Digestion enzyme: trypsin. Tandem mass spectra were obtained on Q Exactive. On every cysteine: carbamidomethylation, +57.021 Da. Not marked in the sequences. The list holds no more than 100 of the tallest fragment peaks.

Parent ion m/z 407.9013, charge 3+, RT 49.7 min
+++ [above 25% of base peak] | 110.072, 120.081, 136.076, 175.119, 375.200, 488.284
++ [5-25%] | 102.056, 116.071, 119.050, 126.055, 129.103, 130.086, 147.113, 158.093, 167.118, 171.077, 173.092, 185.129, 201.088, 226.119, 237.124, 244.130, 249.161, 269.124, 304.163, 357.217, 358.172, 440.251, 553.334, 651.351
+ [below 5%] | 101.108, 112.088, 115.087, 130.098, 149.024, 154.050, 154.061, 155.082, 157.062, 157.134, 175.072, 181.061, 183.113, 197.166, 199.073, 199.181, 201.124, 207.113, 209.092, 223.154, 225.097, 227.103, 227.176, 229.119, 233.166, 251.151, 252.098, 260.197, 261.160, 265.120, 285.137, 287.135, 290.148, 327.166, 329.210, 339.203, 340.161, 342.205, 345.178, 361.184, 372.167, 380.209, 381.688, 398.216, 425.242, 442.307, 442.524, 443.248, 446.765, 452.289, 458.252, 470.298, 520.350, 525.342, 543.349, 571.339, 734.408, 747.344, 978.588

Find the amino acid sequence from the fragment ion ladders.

The neutral mass calculated from the precursor m/z 407.9013 and charge 3+ is 1220.682 Da.

y series read C-terminus first; origin at water plus a proton (19.018):
y1 175.119: +156.101 = R
y2 304.163: +129.044 = E
y3 375.200: +71.037 = A
y4 488.284: +113.084 = L/I
y5 651.351: +163.067 = Y
Gap between the last y ion and the whole peptide (MH+): 570.34 = a gap of unknown composition

In the b series, reading runs from the N-terminus and begins at a proton (1.007):
b2 244.130: +243.123 = a gap that fits D + K, or R + S (order open)
b3 357.217: +113.087 = L/I
b4 470.298: +113.081 = L/I
b6 734.408: +264.110 = a gap that fits T + Y (order open)

From b 470.298, y 651.351 and the neutral mass: 101.05 = T

Together the steps give (243.123 Da)LLTYLAER, with each open stretch written as its mass. L is written for L/I.

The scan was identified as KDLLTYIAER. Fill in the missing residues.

The gap of 243.123 is KD, calculated 243.122.
Calculated mass 1220.676 Da; observed 1220.682 Da.

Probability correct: 99%
Interpreted peaks:
m/z 175.119: y1
m/z 304.163: y2
m/z 375.200: y3
m/z 488.284: y4
m/z 651.351: y5
m/z 244.130: b2
m/z 357.217: b3
m/z 470.298: b4
m/z 734.408: b6
m/z 158.093: y1-NH3
m/z 287.135: y2-NH3
m/z 358.172: y3-NH3
m/z 226.119: b2-H2O
m/z 227.103: b2-NH3
m/z 339.203: b3-H2O
m/z 452.289: b4-H2O
m/z 553.334: b5-H2O
m/z 101.108: a1
m/z 157.134: int IA-CO
m/z 173.092: int AE-CO
m/z 185.129: int IA
m/z 199.181: int LL-CO
m/z 201.088: int AE
m/z 201.124: int DL-CO
m/z 227.176: int LL
m/z 229.119: int DL
m/z 237.124: int TY-CO
m/z 265.120: int TY
m/z 342.205: int DLL
m/z 443.248: int DLLT
m/z 102.056: immonium E
m/z 112.088: immonium R-NH3
m/z 136.076: immonium Y